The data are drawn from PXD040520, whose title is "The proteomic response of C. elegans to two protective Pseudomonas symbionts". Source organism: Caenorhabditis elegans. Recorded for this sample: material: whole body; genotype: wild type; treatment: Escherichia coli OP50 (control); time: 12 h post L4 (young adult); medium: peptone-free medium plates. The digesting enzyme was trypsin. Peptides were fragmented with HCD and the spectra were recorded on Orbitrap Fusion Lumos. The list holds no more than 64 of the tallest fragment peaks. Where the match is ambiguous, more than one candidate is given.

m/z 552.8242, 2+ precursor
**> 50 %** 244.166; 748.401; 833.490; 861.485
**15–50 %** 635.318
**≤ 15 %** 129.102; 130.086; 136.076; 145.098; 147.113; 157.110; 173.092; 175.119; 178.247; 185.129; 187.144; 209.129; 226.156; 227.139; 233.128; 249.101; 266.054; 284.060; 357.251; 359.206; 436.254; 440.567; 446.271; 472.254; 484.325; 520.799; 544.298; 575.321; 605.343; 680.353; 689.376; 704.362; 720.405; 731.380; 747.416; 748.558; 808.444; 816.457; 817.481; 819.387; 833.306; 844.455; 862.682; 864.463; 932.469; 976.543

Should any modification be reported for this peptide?
The answer is no.

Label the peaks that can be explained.
147.113 is y1; 244.166 is y2; 357.251 is y3; 472.254 is b4; 635.318 is b5; 748.401 is b6; 861.485 is b7; 129.102 is y1-H2O; 130.086 is y1-NH3; 226.156 is y2-H2O; 227.139 is y2-NH3; 731.380 is b6-NH3; 844.455 is b7-NH3; 720.405 is a6; 833.490 is a7; 136.076 is immonium Y

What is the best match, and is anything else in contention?
RVSEYLIPK
Chance of being right: 0.99
Close rivals: nothing close

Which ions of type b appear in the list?
b4, b5, b6 and b7.